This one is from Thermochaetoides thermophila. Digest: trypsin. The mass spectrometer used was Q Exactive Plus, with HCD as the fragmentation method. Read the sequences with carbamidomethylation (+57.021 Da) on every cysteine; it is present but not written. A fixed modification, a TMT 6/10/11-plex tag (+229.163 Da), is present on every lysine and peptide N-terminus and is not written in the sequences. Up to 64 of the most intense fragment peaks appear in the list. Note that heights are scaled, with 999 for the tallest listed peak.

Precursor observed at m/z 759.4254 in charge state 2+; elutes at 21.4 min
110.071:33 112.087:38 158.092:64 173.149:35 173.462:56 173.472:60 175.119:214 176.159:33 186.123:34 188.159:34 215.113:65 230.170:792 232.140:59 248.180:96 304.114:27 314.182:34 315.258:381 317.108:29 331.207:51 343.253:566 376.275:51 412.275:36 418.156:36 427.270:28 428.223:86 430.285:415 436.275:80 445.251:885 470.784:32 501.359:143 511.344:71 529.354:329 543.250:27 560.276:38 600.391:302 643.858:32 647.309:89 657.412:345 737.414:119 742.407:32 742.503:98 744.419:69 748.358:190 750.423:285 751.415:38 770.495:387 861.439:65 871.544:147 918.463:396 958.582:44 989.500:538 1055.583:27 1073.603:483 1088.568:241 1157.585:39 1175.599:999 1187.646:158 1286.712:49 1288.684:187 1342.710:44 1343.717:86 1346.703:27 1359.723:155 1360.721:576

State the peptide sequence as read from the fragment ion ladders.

The precursor is at m/z 759.4254, its charge is 2+, and its neutral mass is 1516.836 Da.

y fragments, read from the C-terminus, starting with one water and one proton (19.018):
y1 175.119: +156.101 = R
y2 232.140: +57.021 = G
y3 331.207: +99.067 = V
y4 445.251: +114.044 = N
y5 560.276: +115.025 = D
y6 647.309: +87.033 = S
y7 748.358: +101.049 = T
y8 861.439: +113.081 = L/I
y9 918.463: +57.024 = G
y10 989.500: +71.037 = A
y11 1088.568: +99.068 = V
y12 1175.599: +87.031 = S
From the final y ion to the whole peptide (MH+): 342.24 = L/I with the terminal +229.16

b ladder (N-terminus first), start = proton (1.007):
b1 343.253: +342.246 = L/I with the terminal +229.16
b2 430.285: +87.032 = S
b3 529.354: +99.069 = V
b4 600.391: +71.037 = A
b5 657.412: +57.021 = G
b6 770.495: +113.083 = L/I
b7 871.544: +101.049 = T
b8 958.582: +87.038 = S
b9 1073.603: +115.021 = D
b10 1187.646: +114.043 = N
b11 1286.712: +99.066 = V
Subtract the last b ion from the whole peptide (MH+, less water): 213.12 = a gap (could be G + R, or N + V, in either order)

The match is the peptide ISVAGITSDNVGR. Its calculated mass is 1516.841 Da. Telling L from I takes more than these masses.

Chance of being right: 0.99
Annotated peaks:
- 175.119: y1 +R
- 232.140: y2 +G
- 331.207: y3 +V
- 445.251: y4 +N
- 560.276: y5 +D
- 647.309: y6 +S
- 748.358: y7 +T
- 861.439: y8 +I
- 918.463: y9 +G
- 989.500: y10 +A
- 1088.568: y11 +V
- 1175.599: y12 +S
- 343.253: b1 +I
- 430.285: b2 +S
- 529.354: b3 +V
- 600.391: b4 +A
- 657.412: b5 +G
- 770.495: b6 +I
- 871.544: b7 +T
- 958.582: b8 +S
- 1073.603: b9 +D
- 1187.646: b10 +N
- 1286.712: b11 +V
- 158.092: y1-NH3
- 215.113: y2-NH3
- 314.182: y3-NH3
- 428.223: y4-NH3
- 543.250: y5-NH3
- 1157.585: y12-H2O
- 412.275: b2-H2O
- 511.344: b3-H2O
- 1055.583: b9-H2O
- 315.258: a1
- 501.359: a3
- 742.503: a6
- 750.423: prec-H2O++
- 304.114: internal TSD
- 317.108: internal SDN
- 418.156: internal TSDN
- 112.087: imm(R-NH3)
- 230.170: whole tag